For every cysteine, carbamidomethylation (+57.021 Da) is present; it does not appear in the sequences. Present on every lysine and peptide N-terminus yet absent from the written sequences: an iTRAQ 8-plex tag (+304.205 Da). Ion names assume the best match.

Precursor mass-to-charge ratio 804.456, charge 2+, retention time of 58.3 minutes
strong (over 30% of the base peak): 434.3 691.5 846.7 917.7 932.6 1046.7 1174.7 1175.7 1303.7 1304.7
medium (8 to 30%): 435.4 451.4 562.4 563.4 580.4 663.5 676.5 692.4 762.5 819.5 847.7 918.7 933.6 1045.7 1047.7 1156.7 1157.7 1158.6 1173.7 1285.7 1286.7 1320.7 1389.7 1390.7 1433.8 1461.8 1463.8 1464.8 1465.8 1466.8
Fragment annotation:
y3: 435.4
y4: 563.4
y5: 676.5
y7: 846.7
y8: 917.7
y9: 1046.7
y10: 1174.7
b1: 434.3
b2: 562.4
b3: 691.5
b4: 762.5
b5: 819.5
b6: 932.6
b7: 1045.7
b8: 1173.7
b9: 1320.7
b10: 1433.8
y10-NH3: 1157.7
b9-NH3: 1303.7
a3: 663.5
b8-NH3 or y10-H2O: 1156.7
b3 iso1: 692.4
y7 iso1: 847.7
y8 iso1: 918.7
b6 iso1: 933.6
y9 iso1: 1047.7
y10-NH3 iso1: 1158.6
y10 iso1: 1175.7
b9-NH3 iso1: 1304.7
Likeliest peptide: EQEAGLLQFLR [0.99]
Chemical formula: C65[13C]7H118N19[15N]O21 | Calculated mass: 1606.8986 Da | Cleavages seen: 10 of 10 | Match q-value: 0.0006 | Neutral mass: 1606.897 Da | Residues the ladder does not order: none

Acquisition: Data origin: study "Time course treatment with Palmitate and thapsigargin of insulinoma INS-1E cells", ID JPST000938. Organism(s): Rattus rattus. The proteins were cleaved with trypsin. Fragmentation: CID; instrument: LTQ Orbitrap Velos. Fragment m/z values are accurate only to about 0.5.